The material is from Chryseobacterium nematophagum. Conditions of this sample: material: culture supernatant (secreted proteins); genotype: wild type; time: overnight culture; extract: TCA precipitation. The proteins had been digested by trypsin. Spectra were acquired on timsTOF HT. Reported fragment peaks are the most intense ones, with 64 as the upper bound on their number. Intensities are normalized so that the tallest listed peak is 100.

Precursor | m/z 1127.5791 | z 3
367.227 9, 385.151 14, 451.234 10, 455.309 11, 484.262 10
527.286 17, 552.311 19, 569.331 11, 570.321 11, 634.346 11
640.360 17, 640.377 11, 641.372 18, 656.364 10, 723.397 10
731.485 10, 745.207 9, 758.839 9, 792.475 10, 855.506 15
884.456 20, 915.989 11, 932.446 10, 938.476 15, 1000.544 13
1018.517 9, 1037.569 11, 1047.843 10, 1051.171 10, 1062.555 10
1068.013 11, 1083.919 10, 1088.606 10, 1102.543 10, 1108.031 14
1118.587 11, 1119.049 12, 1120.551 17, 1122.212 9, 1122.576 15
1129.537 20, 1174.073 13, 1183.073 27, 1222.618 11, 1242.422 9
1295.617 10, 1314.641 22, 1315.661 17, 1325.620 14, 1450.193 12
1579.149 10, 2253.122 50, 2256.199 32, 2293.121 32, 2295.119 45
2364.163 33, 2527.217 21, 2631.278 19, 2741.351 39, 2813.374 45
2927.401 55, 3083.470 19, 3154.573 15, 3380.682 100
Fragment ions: 451.234: y3; 552.311: b5-17; 569.331: b5; 640.360: b6; 938.476: y7; 1000.544: b9-17; 1088.606: b10; 1174.073: y20-17(2+); 1314.641: y22(2+); 2293.121: y19; 2364.163: y20; 2527.217: y21; 2741.351: y23; 2927.401: y25; 3154.573: y27
Candidate: IINLDALTYAGNLENLKDVENEPNYIFER (90%)
Mods: none
Elemental formula: C151H234N38O50
Calculated monoisotopic mass: 3379.6936 Da
Intensity explained: 28%
Backbone bonds with an ion: 10 of 28
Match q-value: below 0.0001
Taxon: Chryseobacterium nematophagum